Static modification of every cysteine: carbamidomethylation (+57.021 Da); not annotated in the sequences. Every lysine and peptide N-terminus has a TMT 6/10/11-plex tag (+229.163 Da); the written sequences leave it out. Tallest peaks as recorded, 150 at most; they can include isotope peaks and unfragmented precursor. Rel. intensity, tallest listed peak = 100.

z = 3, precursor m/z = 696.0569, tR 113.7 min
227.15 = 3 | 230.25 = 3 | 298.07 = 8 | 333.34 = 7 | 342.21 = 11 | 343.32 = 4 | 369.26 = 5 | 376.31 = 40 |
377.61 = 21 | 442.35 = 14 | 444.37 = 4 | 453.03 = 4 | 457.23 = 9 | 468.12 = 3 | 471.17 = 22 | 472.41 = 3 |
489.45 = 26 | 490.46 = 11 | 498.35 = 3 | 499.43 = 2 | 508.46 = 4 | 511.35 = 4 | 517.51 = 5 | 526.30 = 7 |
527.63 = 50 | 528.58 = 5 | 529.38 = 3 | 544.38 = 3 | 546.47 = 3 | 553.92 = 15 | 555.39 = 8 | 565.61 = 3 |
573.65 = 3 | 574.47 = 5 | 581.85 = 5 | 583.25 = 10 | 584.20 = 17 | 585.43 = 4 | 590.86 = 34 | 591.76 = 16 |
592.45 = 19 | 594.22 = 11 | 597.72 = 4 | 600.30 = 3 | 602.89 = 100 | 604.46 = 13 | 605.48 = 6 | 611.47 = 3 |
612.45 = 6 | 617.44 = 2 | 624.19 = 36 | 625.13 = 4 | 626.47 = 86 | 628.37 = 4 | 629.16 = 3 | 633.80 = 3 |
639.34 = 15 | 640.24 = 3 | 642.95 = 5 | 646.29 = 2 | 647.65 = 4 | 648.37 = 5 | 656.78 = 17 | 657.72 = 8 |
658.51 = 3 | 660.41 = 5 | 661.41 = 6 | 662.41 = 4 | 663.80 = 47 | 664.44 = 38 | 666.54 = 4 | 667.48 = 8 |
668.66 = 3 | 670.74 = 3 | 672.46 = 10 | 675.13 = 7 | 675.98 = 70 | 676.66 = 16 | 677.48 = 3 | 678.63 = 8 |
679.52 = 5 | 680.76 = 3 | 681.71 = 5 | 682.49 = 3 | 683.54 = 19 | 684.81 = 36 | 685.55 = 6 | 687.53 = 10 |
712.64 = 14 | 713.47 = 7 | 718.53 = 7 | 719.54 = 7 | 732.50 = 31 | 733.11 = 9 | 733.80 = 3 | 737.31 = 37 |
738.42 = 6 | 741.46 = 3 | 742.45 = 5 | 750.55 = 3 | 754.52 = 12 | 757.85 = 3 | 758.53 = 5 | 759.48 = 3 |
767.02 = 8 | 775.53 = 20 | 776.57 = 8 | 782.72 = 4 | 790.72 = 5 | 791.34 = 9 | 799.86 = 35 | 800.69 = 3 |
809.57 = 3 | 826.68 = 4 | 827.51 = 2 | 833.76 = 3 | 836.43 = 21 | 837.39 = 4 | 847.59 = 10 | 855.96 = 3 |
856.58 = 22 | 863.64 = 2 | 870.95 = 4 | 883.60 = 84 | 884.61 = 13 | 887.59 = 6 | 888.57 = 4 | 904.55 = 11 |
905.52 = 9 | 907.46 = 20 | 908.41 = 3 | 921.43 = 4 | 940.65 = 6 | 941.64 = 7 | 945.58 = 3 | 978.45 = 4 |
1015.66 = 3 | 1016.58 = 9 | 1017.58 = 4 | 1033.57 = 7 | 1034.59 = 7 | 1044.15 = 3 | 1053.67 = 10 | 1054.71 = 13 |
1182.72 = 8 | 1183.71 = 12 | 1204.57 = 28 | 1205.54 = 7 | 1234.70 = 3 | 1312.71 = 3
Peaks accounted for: [(376.31, "y(1)+ +K"), (489.45, "y(2)+ +L"), (604.46, "y(3)+ +D"), (718.53, "y(4)+ +N"), (775.53, "y(5)+ +G"), (904.55, "y(6)+ +E"), (1033.57, "y(7)+ +E"), (712.64, "b(5)+"), (940.65, "b(7)+ +NN"), (1053.67, "b(8)+ +L"), (527.63, "b(8)++"), (1182.72, "b(9)+ +E"), (656.78, "b(10)++ +E"), (684.81, "b(11)++ +G"), (799.86, "b(13)++ +ND"), (1016.58, "y(7)-NH3+"), (675.98, "b(11)-H2O++"), (733.11, "b(12)-H2O++"), (471.17, "b(3)+ or b(7)++"), (490.46, "y(2)+ 13C"), (605.48, "y(3)+ 13C"), (713.47, "b(5)+ 13C"), (776.57, "y(5)+ 13C"), (1017.58, "y(7)-NH3+ 13C")]
Call: AGLLQNNLEEGNDLK (prob. 99%)
Mass error: +0.8 ppm
Intensity explained: 26%
Bonds covered: 9 of 14
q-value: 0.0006
Source protein: Jerky protein homolog-like (JRKL, Q9Y4A0)

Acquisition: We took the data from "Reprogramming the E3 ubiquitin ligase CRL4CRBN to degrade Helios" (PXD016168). Sample: Homo sapiens. Experimental condition: run type: fraction series; strain: Jurkat; material: cells; health: T-cell acute lymphoblastic leukemia cell line; time: 4 hours; tmt channels: vehicle (DMSO) x3, ALV1 1 µM, ALV2 1 µM; fraction: 16. The protease used was trypsin. Instrument: Orbitrap Fusion Lumos; fragmentation: CID. Low-resolution MS/MS; allow 0.5 m/z on fragment masses.